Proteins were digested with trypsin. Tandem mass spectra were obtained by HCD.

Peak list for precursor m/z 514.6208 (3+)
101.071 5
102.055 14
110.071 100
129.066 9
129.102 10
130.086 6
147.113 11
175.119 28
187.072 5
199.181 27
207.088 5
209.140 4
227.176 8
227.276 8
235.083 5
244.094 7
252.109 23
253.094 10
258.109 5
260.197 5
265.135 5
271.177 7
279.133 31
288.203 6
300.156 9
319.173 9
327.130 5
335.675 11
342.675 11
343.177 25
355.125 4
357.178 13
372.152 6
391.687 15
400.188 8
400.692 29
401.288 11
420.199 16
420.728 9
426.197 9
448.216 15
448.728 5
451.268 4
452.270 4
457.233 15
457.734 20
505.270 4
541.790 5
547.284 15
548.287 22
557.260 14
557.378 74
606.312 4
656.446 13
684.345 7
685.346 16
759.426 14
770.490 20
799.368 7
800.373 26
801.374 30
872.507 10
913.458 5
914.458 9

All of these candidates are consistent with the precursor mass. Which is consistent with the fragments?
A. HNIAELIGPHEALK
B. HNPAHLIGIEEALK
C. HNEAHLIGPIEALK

B fits best.

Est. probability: 99%
Peaks accounted for: 147.113 (y1+), 260.197 (y2+), 759.426 (y7+), 872.507 (y8+), 252.109 (b2+), 420.199 (b4+), 557.260 (b5+), 279.133 (b5++), 335.675 (b6++), 420.728 (b8++), 541.790 (b10++), 606.312 (b11++), 129.102 (y1-H2O+), 130.086 (y1-NH3+), 235.083 (b2-NH3+), 300.156 (GIE internal), 102.055 (E immonium), 110.071 (H immonium)